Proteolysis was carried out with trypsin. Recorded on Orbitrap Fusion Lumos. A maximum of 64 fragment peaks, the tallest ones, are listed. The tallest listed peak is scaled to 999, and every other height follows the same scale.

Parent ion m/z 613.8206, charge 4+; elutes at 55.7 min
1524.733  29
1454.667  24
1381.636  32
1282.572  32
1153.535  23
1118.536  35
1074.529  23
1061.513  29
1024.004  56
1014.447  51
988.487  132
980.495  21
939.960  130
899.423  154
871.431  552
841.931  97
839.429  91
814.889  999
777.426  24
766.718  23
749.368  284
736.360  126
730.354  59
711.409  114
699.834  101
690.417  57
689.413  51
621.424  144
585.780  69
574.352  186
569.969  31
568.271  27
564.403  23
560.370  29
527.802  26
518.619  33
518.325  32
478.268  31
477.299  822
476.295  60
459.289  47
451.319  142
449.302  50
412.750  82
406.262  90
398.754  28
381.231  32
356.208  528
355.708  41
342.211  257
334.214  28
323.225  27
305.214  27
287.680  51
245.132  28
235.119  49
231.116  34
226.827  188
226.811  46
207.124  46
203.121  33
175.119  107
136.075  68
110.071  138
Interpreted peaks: 175.119 (y1+); 568.271 (y4+); 736.360 (y6+); 899.423 (y7+); 1014.447 (y8+); 585.780 (y9++); 699.834 (y11++); 749.368 (y12++); 814.889 (y13++); 871.431 (y14++); 939.960 (y15++); 988.487 (y16++); 1024.004 (y17++); 406.262 (b1+); 477.299 (b2+); 574.352 (b3+); 711.409 (b4+); 356.208 (b4++); 412.750 (b5++); 478.268 (b6++); 527.802 (b7++); 777.426 (b11++); 518.619 (b11+++); 1153.535 (y9-NH3+); 1282.572 (y10-NH3+); 1381.636 (y11-NH3+); 459.289 (b2-H2O+); 449.302 (a2+); 203.121 (MV-CO internal); 207.124 (PH-CO internal); 231.116 (MV internal); 235.119 (PH internal); 245.132 (IM internal); 110.071 (imm. H); 136.075 (imm. Y); 305.214 (intact tag)
Sequences that fit: {"[+304.2071]-TAPHIMVVERDYPATYER": "secure"}
Mods: a TMTpro tag on the N-terminus; Calculated mass: 2451.2541 Da; Precursor mass error: -0.3 ppm; Matched intensity: 76%; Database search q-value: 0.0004; Neutral mass: 2451.253 Da; Residues whose order the peaks leave open: V8-E9, P13-A14, T15-E17